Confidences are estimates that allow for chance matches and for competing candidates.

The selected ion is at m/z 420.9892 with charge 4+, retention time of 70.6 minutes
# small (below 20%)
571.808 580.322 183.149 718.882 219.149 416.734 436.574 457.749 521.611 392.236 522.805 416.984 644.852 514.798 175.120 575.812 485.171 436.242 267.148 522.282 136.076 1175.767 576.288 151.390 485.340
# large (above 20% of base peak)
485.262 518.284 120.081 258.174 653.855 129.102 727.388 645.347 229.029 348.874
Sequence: KVFFDLMREIRAR
Est. probability: 0.99
Next best: none close
Modifications: none | Formula: C76H125N23O18S | Calculated monoisotopic mass: 1679.9294 Da | Mass error: -1.0 ppm | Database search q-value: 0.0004
Fragment ions: y(11)^3 485.262, y(12)^3 518.284, imm F 120.081, y(4)^2 258.174, y(10)^2 653.855, y(11)^2 727.388, y(10)-NH3^2 645.347, y(8)^3 348.874, y(9)-NH3^2 571.808, y(9)^2 580.322, y(11)-NH3^2 718.882, p-NH3^4 416.734, y(7)-NH3^2 457.749, y(6)-NH3^2 392.236, y(8)^2 522.805, p-NH3^4 isotope 416.984, y(10)-H2O^2 644.852, y(1) 175.120, y(10)^3 436.242

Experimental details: Material from Homo sapiens was analysed. Sample conditions: material: frontal cortex; clinical group: Alzheimer's disease. Proteins were cut into peptides with Lys-N. MS instrument: Orbitrap Eclipse | fragmentation: HCD.